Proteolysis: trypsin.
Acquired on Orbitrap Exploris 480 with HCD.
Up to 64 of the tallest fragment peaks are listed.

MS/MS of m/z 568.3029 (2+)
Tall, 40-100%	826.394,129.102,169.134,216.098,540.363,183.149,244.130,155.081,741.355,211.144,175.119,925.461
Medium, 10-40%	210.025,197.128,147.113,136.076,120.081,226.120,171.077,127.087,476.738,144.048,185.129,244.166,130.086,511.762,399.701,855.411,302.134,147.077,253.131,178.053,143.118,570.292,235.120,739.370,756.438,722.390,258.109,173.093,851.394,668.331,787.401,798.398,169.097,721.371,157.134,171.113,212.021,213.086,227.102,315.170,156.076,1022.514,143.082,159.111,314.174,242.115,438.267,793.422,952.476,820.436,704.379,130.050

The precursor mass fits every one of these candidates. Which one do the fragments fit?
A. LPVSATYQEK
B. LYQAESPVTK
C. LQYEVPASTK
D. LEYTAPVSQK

Which one? A, LPVSATYQEK. Matched b and y ions by option: 8 for A, 3 for B, 3 for C and 3 for D.

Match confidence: very high
Peak identities:
129.102: y1-H2O
130.086: y1-NH3
136.076: imm. Y
147.113: y1
183.149: a2
211.144: b2
511.762: y9²⁺
668.331: y5
739.370: y6
826.394: y7
925.461: y8
1022.514: y9